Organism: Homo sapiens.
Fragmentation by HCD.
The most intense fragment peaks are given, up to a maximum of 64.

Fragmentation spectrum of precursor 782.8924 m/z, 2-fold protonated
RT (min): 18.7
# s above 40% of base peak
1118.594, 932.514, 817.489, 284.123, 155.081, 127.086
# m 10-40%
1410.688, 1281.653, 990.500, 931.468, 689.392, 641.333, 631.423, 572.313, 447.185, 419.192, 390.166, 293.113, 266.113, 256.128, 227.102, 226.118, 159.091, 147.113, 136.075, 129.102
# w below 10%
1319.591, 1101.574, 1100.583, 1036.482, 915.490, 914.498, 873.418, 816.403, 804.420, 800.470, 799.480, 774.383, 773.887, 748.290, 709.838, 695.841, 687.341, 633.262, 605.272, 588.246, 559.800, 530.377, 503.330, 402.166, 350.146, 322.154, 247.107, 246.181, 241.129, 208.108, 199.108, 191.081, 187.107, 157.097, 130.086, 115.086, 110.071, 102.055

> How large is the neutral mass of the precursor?
That works out to 1563.770 Da: (m/z − 1.00728) × 2.

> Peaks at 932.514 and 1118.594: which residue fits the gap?
The peaks are 186.080 apart, matching tryptophan (W) with residue mass 186.079.

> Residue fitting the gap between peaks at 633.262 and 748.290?
They sit 115.028 apart, and that matches aspartate (D) (residue mass 115.027).

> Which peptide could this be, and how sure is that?
GPEYWDGETRKVK - 99%

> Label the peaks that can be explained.
147.113 -> y1, 246.181 -> y2, 530.377 -> y4, 631.423 -> y5, 817.489 -> y7, 932.514 -> y8, 1118.594 -> y9, 559.800 -> y9²⁺, 1281.653 -> y10, 641.333 -> y10²⁺, 1410.688 -> y11, 155.081 -> b2, 284.123 -> b3, 447.185 -> b4, 633.262 -> b5, 748.290 -> b6, 1319.591 -> b11, 709.838 -> b12²⁺, 129.102 -> y1-H2O, 130.086 -> y1-NH3, 799.480 -> y7-H2O, 914.498 -> y8-H2O, 915.490 -> y8-NH3, 1100.583 -> y9-H2O, 1101.574 -> y9-NH3, 266.113 -> b3-H2O, 127.086 -> a2, 256.128 -> a3, 419.192 -> a4, 605.272 -> a5, 773.887 -> parent-H2O²⁺, 774.383 -> parent-NH3²⁺, 199.108 -> int PE-CO, 227.102 -> int PE, 293.113 -> int EY, 322.154 -> int YW-CO, 350.146 -> int YW, 390.166 -> int PEY, 102.055 -> imm(E), 136.075 -> imm(Y), 159.091 -> imm(W)

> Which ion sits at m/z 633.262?
Assignment for m/z 633.262: b5, i.e. the first 5 residues (GPEYW), charge 1+.

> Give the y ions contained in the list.
y1, y2, y4, y5, y7, y8, y9, y10 and y11.